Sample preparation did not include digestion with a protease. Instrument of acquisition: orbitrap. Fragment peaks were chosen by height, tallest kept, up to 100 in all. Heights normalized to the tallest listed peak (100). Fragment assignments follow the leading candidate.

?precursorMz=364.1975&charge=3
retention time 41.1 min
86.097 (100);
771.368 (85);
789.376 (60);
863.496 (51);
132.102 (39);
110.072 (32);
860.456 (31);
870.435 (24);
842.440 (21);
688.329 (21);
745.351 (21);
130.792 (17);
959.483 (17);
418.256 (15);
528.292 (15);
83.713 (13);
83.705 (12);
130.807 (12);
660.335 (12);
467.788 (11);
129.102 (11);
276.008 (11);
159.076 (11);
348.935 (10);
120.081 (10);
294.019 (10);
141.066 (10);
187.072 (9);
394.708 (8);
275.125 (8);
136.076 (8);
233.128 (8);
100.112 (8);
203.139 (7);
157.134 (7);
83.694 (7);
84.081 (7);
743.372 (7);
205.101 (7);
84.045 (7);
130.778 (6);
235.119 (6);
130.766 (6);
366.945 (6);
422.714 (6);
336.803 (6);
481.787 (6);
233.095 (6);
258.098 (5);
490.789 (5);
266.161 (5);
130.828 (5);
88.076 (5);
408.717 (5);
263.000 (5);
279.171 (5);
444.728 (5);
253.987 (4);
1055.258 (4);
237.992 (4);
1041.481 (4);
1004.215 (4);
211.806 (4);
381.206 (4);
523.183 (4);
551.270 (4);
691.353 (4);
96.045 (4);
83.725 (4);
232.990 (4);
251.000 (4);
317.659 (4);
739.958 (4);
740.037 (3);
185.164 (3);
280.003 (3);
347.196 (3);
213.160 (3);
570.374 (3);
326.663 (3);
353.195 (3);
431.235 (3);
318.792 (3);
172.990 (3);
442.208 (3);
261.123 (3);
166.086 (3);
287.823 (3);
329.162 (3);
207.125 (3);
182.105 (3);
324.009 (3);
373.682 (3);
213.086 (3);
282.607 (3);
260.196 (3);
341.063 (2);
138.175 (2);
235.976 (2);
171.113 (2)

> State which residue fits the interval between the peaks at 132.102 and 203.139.
The step is 71.037; alanine (A) has residue mass 71.037 and matches it.

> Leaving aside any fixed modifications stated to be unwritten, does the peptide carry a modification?
No reportable modification.

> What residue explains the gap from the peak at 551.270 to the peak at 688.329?
It works out to 137.059, which fits histidine (H) (residue mass 137.059).

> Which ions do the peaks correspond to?
132.102 is y1 +I | 203.139 is y2 +A | 275.125 is b2 +HH | 551.270 is b4 +IY | 688.329 is b5 +H | 789.376 is b6 +T | 444.728 is b7 2+ +V | 959.483 is b8 +A | 771.368 is b6-H2O | 870.435 is b7-H2O | 660.335 is a5 | 171.113 is VA internal | 86.097 is imm L/I | 110.072 is imm H | 136.076 is imm Y

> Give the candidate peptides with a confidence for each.
HHIYHTVAI, probability 99%

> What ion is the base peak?
What appears at m/z 86.097 is imm L/I, namely the immonium ion of leucine or isoleucine.

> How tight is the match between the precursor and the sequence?
Theory gives m/z 364.1979; the error is then -1.2 ppm.

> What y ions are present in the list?
y1 and y2.

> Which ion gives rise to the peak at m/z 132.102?
The peak at m/z 132.102 is y1: the last residue (I), charge 1+.